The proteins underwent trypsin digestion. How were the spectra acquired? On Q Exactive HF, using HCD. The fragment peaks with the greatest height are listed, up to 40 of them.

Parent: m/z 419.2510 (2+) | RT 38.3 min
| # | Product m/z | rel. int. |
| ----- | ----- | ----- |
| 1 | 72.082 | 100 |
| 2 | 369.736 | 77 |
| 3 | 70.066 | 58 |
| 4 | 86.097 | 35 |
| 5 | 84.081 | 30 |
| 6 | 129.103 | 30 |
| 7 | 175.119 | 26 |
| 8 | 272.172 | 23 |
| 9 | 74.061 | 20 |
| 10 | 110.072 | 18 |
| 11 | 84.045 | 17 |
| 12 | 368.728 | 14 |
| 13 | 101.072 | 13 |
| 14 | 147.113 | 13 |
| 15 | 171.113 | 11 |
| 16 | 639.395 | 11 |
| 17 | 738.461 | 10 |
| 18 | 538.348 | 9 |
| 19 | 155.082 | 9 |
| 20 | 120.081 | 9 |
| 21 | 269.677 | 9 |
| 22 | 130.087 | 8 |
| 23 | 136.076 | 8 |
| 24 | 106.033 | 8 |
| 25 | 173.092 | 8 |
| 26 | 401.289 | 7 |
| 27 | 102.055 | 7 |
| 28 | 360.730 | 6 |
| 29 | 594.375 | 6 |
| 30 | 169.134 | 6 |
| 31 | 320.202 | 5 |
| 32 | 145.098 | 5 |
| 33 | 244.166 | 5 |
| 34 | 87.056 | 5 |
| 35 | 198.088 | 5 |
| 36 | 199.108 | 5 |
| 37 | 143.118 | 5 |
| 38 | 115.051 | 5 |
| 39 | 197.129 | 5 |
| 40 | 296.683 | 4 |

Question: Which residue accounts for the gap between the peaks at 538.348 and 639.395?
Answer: Measured gap 101.047 versus residue mass 101.048: a match to threonine (T).

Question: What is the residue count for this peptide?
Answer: Number of residues: 7.

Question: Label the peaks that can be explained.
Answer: {"70.066": "imm(P)", "74.061": "a1", "86.097": "imm(L/I)", "110.072": "imm(H)", "171.113": "a2", "175.119": "y1", "199.108": "b2", "269.677": "y4^2+", "320.202": "y5^2+", "368.728": "y6^2+", "401.289": "y3", "538.348": "y4", "639.395": "y5"}

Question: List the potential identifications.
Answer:
1. TPTHLIR: secure

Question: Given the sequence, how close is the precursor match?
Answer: Theoretical m/z 419.2507; mass error +0.7 ppm.

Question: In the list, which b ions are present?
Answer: b2.

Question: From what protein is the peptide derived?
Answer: Polypeptide N-acetylgalactosaminyltransferase 14 (GALNT14, Q96FL9), residues 138 to 144.